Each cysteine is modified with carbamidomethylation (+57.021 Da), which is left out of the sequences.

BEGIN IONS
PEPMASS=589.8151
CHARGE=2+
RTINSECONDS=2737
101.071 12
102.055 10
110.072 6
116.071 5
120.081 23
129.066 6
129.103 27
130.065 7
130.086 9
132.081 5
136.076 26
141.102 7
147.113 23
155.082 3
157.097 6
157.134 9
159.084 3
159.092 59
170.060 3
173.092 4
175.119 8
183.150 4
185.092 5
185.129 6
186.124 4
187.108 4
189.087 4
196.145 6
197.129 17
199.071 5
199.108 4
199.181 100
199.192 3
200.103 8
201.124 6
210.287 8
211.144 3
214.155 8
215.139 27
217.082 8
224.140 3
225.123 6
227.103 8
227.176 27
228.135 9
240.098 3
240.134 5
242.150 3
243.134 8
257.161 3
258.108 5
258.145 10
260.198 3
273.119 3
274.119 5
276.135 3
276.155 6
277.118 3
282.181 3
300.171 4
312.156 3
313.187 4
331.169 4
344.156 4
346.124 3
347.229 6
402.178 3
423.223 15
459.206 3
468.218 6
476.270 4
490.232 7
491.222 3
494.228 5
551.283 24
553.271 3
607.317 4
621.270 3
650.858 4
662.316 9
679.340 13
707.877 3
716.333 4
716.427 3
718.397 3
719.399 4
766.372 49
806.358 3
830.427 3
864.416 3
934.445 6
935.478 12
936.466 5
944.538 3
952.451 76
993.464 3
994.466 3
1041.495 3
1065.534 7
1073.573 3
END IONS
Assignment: IIWSQGAFEK
Assignment confidence: 99%
Modified residues: none | Theoretical neutral mass: 1177.6132 Da | Error: +2.1 ppm | Share of listed intensity explained: 58% | Cleavages seen: 8 of 9 | From protein: 60S ribosomal protein L4-like (LOC116300912, A0A6P8IGA8) | Position in protein: 248-257 | Peptide ends: one end was not made by the enzyme
Fragment annotation: 147.113 (y1), 276.155 (y2), 423.223 (y3), 551.283 (y5), 679.340 (y6), 766.372 (y7), 952.451 (y8), 1065.534 (y9), 227.176 (b2), 129.103 (y1-H2O), 130.086 (y1-NH3), 258.145 (y2-H2O), 662.316 (y6-NH3), 331.169 (y6-H2O^2+), 934.445 (y8-H2O), 468.218 (y8-NH3^2+), 199.181 (a2), 129.066 (int. GA), 273.119 (int. SQG), 274.119 (int. WS), 276.135 (int. GAF), 277.118 (int. FE), 300.171 (int. IW), 344.156 (int. SQGA), 402.178 (int. WSQ), 101.071 (immonium Q), 102.055 (immonium E), 120.081 (immonium F), 159.092 (immonium W)

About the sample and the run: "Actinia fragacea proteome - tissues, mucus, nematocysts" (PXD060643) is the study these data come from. Species sampled: Actinia fragacea. Sample conditions: extract: SDT buffer protein extract, trypsin digest. Proteins were subjected to digestion with trypsin. For these measurements the instrument was Q Exactive HF and fragmentation was done by HCD.